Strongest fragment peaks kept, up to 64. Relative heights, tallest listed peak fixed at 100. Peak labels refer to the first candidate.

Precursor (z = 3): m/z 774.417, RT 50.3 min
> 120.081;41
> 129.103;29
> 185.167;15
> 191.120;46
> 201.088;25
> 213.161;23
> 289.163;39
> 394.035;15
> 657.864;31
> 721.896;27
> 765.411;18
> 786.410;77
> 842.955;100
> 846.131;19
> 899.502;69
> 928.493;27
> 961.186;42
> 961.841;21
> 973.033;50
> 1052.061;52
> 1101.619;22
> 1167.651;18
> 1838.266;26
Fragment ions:
  289.163 y2
  657.864 y12^2
  721.896 y13^2
  786.410 y14^2
  842.955 y15^2
  899.502 y16^2
  973.033 y17^2
  1052.061 y19^2
  191.120 a2
  185.167 int VL-CO
  213.161 int VL
  120.081 imm. F
Match: AFGTFLLEQGLSEVLVGRDNR
Match confidence: 90%
Modifications: none
Chemical formula: C103H165N29O32
Share of listed intensity explained: 68%
Bonds covered: 8 of 20
Neutral mass: 2320.229 Da

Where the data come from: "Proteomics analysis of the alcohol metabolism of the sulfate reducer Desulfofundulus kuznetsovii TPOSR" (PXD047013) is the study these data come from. Organism of origin: Desulfofundulus sp. TPOSR. The sample: strain: TPOSR (DSM 110707); genome: GCF_011393055.1; material: cells; treatment: lactate (20 mM) as electron donor; time: mid-exponential phase. Proteolysis was carried out with trypsin. MS2 spectra: HCD, acquired on Orbitrap Exploris 480.